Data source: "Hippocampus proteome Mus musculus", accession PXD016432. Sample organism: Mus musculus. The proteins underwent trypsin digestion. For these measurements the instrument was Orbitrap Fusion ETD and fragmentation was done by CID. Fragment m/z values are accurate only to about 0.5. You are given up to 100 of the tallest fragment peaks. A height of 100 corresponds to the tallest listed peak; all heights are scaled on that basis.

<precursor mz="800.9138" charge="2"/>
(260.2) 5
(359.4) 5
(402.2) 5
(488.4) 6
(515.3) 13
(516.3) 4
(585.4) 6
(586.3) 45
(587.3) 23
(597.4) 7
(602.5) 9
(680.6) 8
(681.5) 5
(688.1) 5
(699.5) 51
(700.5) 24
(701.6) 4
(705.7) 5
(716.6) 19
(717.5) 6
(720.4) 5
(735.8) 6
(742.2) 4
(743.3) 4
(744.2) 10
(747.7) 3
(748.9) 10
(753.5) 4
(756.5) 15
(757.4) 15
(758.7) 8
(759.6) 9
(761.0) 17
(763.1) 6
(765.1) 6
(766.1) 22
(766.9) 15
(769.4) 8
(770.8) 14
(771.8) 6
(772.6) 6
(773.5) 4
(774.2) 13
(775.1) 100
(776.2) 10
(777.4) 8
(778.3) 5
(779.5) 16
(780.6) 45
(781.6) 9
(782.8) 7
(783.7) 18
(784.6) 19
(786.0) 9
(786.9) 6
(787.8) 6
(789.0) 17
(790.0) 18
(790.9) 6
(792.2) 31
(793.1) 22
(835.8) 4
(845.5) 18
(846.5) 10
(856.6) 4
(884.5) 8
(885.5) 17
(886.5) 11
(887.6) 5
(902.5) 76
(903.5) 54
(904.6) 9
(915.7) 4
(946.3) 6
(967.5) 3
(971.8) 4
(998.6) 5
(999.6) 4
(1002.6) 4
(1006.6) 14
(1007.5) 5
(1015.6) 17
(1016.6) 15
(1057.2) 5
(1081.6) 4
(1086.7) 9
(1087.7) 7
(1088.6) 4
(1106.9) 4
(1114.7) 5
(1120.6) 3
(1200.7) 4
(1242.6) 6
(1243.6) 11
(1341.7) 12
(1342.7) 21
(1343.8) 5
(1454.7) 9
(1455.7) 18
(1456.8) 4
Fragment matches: 260.2 y2 +LK, 359.4 y3 +V, 488.4 y4 +E, 602.5 y5 +N, 716.6 y6 +N, 845.5 y7 +E, 902.5 y8 +G, 1015.6 y9 +L, 1086.7 y10 +A, 744.2 y14 2+, 402.2 b4, 515.3 b5 +L, 586.3 b6 +A, 699.5 b7 +L, 756.5 b8 +G, 885.5 b9 +E, 1242.6 b12 +NNE, 1341.7 b13 +V, 1454.7 b14 +L, 585.4 y5-NH3, 884.5 y8-H2O, 998.6 y9-NH3, 792.2 precursor-H2O 2+, 516.3 b5 13C, 587.3 b6 13C, 700.5 b7 13C, 717.5 y6 13C, 846.5 y7 13C, 886.5 b9 13C, 903.5 y8 13C, 1087.7 y10 13C
Proposed sequence: [Carbamyl]-ASAELALGENNEVLK
Estimated confidence: 90%
Competing matches: none close
Mass error: +1.6 ppm; Neutral mass: 1599.813 Da; Residues the ladder does not order: S2-E4